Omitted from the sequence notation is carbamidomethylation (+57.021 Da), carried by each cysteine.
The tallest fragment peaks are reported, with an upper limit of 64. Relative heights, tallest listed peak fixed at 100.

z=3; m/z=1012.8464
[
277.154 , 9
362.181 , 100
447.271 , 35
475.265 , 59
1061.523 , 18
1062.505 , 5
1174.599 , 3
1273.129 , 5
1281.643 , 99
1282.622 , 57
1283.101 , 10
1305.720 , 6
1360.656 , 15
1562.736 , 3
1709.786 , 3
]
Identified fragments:
b3	362.181
a4	447.271
b4	475.265
y9	1061.523
y10	1174.599
y24-NH3²⁺	1273.129
y24²⁺	1281.643
y12	1360.656
y14	1562.736
y15	1709.786
Ranking: {"(pyro)-QLHIPLGDVSVGKFSDGEISTEINENVR": 0.90}
Chemical formula: C132H210N36O46; Error: -0.9 ppm; Backbone bonds with an ion: 7 of 27; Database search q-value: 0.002; From protein: Ribose-phosphate pyrophosphokinase (prs, Q88PX6); Organism: Pseudomonas putida; Measured neutral mass: 3035.517 Da; Order taken from the database: Q1-H3, P5-K13, S15-D16, G17-E18, S20-R28

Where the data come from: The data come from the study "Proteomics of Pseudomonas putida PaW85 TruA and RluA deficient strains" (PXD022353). The sample was sourced from Pseudomonas putida KT2440. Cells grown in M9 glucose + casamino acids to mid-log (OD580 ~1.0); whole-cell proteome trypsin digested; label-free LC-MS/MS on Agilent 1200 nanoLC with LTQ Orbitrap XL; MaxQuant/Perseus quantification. Recorded for this sample: strain: PaW85 (KT2440 isogenic); material: whole cells; genotype: truA deletion; medium: M9 glucose + casamino acids; time: mid-log phase. Digestion: trypsin. The mass spectrometer used for acquisition was LTQ Orbitrap XL.